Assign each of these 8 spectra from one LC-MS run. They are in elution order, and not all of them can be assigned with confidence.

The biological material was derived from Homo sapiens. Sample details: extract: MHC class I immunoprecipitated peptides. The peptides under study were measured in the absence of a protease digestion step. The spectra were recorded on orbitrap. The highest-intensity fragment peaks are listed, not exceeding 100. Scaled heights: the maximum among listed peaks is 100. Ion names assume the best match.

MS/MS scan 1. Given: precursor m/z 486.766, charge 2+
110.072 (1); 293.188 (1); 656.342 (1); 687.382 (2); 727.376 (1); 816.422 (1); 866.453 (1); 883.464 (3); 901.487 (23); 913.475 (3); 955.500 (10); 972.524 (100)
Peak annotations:
mz,ion
687.382,y7
816.422,y8 +E
656.342,b6
727.376,b7 +A
866.453,b8-NH3
972.524,p
ID: REAELGARA
Estimated confidence: medium, 75%
Alternative assignments: RELEQARA [very low, 10%]; REELAQRA [very low, 5%]

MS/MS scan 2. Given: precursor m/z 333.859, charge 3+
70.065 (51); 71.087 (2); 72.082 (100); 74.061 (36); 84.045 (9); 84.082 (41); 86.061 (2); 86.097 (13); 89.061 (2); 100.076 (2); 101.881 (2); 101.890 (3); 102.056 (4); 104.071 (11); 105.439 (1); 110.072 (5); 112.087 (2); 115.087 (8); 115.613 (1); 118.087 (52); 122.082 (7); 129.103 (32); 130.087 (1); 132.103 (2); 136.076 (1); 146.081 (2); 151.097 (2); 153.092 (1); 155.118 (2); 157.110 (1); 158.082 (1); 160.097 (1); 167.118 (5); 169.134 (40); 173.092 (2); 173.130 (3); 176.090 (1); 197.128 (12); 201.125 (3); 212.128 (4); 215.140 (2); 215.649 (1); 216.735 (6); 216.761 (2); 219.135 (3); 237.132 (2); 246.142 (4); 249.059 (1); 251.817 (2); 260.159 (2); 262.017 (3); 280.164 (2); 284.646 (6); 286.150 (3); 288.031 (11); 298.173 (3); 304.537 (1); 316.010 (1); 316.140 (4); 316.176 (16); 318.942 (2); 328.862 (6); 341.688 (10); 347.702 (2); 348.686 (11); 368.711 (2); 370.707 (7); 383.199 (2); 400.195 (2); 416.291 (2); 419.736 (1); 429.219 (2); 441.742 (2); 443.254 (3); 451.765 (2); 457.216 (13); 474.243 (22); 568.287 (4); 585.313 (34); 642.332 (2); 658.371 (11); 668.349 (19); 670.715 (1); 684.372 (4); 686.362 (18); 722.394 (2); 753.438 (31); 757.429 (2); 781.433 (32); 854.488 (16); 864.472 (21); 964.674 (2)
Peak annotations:
mz,ion
118.087,y1 +V
219.135,y2 +T
286.150,b2 +RE
400.195,b3 +N
457.216,b4 +G
585.313,b5 +K
341.688,b6++ +P
781.433,b7 +V
441.742,b8++ +T
100.076,y1-H2O
201.125,y2-H2O
568.287,b5-NH3
284.646,b5-NH3++
864.472,b8-H2O
429.219,a4
753.438,a7
169.134,internal PV-CO
197.128,internal PV
70.065,imm. P
72.082,imm. V
74.061,imm. T
84.045,imm. E-H2O
84.082,imm. K-NH3
102.056,imm. E
112.087,imm. R-NH3
ID: RENGKPVTV
Estimated confidence: high, 99%
Modified residues: none; Calculated monoisotopic mass: 998.5509 Da; Protein match: Motile sperm domain-containing protein 2 (MOSPD2, Q8NHP6)

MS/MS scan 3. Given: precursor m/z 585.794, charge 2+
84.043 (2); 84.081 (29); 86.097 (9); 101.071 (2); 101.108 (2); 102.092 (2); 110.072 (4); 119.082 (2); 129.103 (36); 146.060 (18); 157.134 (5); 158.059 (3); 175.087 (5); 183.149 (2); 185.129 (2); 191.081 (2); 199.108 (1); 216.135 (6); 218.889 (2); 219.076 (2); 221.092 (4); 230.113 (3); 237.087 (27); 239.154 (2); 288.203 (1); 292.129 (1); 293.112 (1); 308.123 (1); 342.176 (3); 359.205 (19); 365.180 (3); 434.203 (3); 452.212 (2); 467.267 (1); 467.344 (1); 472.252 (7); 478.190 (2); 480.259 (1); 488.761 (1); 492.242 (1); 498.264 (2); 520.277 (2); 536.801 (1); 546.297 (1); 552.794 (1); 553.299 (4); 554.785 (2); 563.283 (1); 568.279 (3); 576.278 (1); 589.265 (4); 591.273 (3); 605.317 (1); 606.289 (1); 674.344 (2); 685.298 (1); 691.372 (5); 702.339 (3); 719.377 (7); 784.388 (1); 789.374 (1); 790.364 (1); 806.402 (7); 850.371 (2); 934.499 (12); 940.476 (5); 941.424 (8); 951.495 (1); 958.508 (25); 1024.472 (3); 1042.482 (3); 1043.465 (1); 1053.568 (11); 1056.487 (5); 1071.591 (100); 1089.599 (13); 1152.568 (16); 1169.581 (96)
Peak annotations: nothing assigned
ID: unknown

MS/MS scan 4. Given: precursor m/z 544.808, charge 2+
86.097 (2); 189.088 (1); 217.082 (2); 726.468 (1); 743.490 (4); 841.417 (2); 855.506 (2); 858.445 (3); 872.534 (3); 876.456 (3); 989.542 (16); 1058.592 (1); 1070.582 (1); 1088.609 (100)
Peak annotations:
mz,ion
743.490,y6
872.534,y7 +E
217.082,b2 +SE
858.445,b7
726.468,y6-NH3
855.506,y7-NH3
841.417,b7-NH3
189.088,a2
1088.609,p
86.097,imm. L/I
ID: SEELRSRIV
Estimated confidence: fairly high, 90%
Modified residues: none; Calculated monoisotopic mass: 1087.5986 Da; Protein match: Proteasome inhibitor PI31 subunit (PSMF1, Q92530)

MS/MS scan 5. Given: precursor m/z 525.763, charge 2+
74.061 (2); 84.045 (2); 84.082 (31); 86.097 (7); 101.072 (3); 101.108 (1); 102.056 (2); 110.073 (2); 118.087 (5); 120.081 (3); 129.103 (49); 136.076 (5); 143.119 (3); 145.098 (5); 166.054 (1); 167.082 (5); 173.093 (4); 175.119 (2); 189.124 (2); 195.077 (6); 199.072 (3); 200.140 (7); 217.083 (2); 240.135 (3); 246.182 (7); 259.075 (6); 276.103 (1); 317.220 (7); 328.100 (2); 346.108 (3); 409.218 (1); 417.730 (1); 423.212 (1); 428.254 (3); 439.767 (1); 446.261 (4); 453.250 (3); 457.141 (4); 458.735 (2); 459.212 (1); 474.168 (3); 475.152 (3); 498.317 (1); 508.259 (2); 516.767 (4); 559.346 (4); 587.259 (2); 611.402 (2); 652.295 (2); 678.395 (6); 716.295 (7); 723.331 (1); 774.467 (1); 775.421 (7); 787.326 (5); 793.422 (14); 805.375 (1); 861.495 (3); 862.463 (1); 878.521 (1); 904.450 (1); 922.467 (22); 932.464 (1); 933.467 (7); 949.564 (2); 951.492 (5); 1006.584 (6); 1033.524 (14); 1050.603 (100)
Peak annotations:
mz,ion
118.087,y1 +V
246.182,y2 +K
317.220,y3 +A
446.261,y4 +E
559.346,y5 +I
775.421,y7 +SE
922.467,y8 +M(ox)
276.103,b2 +QM(ox)
428.254,y4-H2O
904.450,y8-H2O
259.075,b2-NH3
346.108,b3-NH3
474.168,b4-H2O
475.152,b4-NH3
587.259,b5-H2O
716.295,b6-H2O
787.326,b7-H2O
101.072,a1
459.212,internal SEIE
84.045,imm. E-H2O
84.082,imm. K-NH3
86.097,imm. L/I
101.108,imm. K
102.056,imm. E
ID: QM(ox)SEIEAKV
Estimated confidence: high, 99%
Modified residues: oxidation on M2; Calculated monoisotopic mass: 1049.5063 Da; Protein match: Talin-1 (TLN1, Q9Y490)

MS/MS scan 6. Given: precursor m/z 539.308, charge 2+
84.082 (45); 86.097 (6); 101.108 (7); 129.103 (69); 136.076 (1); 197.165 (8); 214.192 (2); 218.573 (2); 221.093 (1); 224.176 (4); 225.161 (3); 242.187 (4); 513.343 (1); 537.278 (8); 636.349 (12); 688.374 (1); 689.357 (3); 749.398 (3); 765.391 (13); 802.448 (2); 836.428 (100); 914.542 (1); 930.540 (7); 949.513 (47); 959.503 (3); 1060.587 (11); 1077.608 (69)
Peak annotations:
mz,ion
537.278,y4
636.349,y5 +V
765.391,y6 +E
836.428,y7 +A
949.513,y8 +L
242.187,b2 +KL
224.176,b2-H2O
225.161,b2-NH3
101.108,a1
214.192,a2
1077.608,p
84.082,imm. K-NH3
86.097,imm. L/I
ID: KLAEVSQRF
Estimated confidence: high, 99%
Modified residues: none; Calculated monoisotopic mass: 1076.5978 Da; Protein match: Microtubule-actin cross-linking factor 1, isoforms 1/2/3/4/5 (MACF1, Q9UPN3)

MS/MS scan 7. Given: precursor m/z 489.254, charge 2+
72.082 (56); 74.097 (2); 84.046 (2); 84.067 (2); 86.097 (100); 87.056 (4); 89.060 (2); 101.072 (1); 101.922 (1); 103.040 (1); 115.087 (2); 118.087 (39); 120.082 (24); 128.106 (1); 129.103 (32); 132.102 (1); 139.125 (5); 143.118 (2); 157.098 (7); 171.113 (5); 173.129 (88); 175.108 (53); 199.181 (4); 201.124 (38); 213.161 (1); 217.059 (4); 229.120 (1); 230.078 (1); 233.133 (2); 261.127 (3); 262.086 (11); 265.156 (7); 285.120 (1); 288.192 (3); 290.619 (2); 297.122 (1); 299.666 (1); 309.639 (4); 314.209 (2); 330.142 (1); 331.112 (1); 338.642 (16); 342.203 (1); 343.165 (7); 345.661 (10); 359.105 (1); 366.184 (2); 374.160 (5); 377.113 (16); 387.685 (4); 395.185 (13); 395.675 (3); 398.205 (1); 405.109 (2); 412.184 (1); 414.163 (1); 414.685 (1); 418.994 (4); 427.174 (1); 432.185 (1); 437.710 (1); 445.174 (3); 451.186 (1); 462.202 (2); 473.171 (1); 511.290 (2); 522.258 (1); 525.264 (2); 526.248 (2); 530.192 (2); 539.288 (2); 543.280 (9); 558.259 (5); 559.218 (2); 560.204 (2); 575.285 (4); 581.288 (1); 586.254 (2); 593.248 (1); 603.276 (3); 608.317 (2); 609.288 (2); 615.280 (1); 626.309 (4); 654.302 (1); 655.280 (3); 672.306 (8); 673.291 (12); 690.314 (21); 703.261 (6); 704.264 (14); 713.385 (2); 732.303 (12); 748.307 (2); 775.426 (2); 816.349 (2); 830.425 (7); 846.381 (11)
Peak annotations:
mz,ion
118.087,y1 +V
175.108,y2 +G
288.192,y3 +I
201.124,b2 +SL
314.209,b3 +L
543.280,b5 +DN
690.314,b6 +M(ox)
157.098,y2-H2O
713.385,y7-CH4SO
525.264,b5-H2O
526.248,b5-NH3
672.306,b6-H2O
673.291,b6-NH3
173.129,a2
143.118,internal IG-CO
171.113,internal IG
229.120,internal LD
230.078,internal DN
233.133,internal M(ox)I-CO
261.127,internal M(ox)I
262.086,internal NM(ox)
342.203,internal LLD
343.165,internal LDN
377.113,internal DNM(ox)
72.082,imm. V
86.097,imm. L/I
87.056,imm. N
ID: SLLDNM(ox)IGV
Estimated confidence: fairly high, 95%
Modified residues: oxidation on M6; Calculated monoisotopic mass: 976.4899 Da; Protein match: Unconventional myosin-Ib (MYO1B, O43795)

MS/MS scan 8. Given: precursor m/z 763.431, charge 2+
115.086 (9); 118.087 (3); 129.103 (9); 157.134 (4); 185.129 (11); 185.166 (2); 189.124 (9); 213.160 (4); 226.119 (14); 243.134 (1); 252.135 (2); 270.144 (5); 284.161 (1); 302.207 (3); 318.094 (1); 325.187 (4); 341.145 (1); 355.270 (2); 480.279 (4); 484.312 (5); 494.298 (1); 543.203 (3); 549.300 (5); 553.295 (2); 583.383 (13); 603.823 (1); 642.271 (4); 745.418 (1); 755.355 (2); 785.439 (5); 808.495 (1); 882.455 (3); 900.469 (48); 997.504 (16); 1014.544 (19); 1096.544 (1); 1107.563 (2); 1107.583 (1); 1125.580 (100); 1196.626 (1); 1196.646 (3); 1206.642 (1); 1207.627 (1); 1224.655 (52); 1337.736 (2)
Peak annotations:
mz,ion
118.087,y1 +V
189.124,y2 +A
302.207,y3 +L
355.270,b3 +KLL
484.312,b4 +E
583.383,b5 +V
785.439,b7 +SD
900.469,b8 +D
997.504,b9 +P
1125.580,b10 +Q
1224.655,b11 +V
1337.736,b12 +L
882.455,b8-H2O
1107.563,b10-H2O
1206.642,b11-H2O
1207.627,b11-NH3
603.823,b11-H2O++
1196.646,a11
157.134,internal LA-CO
185.129,internal LA
185.166,internal VL-CO
213.160,internal VL
226.119,internal PQ
243.134,internal LE
318.094,internal SDD
325.187,internal PQV
341.145,internal DPQ
ID: KLLEVSDDPQVLAV
Estimated confidence: high, 99%
Modified residues: none; Calculated monoisotopic mass: 1524.8399 Da; Protein match: V-type proton ATPase subunit H (ATP6V1H, Q9UI12)